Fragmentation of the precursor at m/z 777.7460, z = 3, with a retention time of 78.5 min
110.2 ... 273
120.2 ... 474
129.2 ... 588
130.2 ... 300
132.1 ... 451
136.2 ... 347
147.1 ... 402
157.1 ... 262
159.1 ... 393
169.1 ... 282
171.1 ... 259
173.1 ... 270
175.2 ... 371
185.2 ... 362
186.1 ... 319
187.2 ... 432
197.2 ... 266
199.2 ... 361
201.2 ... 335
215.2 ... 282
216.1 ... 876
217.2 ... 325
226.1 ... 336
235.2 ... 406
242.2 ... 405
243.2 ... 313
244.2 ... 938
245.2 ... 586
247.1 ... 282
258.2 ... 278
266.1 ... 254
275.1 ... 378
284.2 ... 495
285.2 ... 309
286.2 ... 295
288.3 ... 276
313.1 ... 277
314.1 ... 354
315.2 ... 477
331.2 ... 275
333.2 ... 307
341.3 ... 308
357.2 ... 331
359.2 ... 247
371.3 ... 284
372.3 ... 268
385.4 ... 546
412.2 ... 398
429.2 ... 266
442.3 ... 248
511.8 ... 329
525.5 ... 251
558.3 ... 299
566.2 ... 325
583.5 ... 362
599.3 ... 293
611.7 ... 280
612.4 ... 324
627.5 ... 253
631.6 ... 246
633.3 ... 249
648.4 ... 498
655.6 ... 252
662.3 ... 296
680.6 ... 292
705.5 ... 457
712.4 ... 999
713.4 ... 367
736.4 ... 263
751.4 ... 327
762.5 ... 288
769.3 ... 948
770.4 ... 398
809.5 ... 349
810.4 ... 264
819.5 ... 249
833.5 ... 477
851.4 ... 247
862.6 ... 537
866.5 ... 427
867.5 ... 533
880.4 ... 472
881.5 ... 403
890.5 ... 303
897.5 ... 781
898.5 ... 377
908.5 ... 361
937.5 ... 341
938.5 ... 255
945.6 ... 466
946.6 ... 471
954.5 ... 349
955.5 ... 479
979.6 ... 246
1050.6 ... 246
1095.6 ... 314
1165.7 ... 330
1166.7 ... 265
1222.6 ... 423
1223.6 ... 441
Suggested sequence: TNVPHIFAIGDIVGQPM[Oxidation]LAH[Carbamidomethyl]K
Assignment confidence: moderate
Other candidates: -
Precursor neutral mass: 2330.216 Da
Fragment ions: 147.1: y1 | 341.3: y2 | 171.1: y2(2+) | 769.3: y6 | 897.5: y7 | 954.5: y8 | 216.1: b2 | 315.2: b3 | 662.3: b6 | 809.5: b7 | 880.4: b8 | 1050.6: b10 | 1165.7: b11 | 583.5: b11(2+) | 751.4: y6-H2O | 680.6: b13-H2O(2+) | 412.2: y3 or b4 | 120.2: F immonium | 770.4: y6 M+1 | 898.5: y7 M+1

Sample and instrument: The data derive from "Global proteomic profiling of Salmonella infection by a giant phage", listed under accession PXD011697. Sample details: organism: Salmonella enterica serovar Typhimurium; material: cells; medium: M9CA medium with glucose. The proteins were cleaved with trypsin. The instrument was Orbitrap Fusion Lumos. Fragment masses are of low resolution, good to about 0.5 m/z.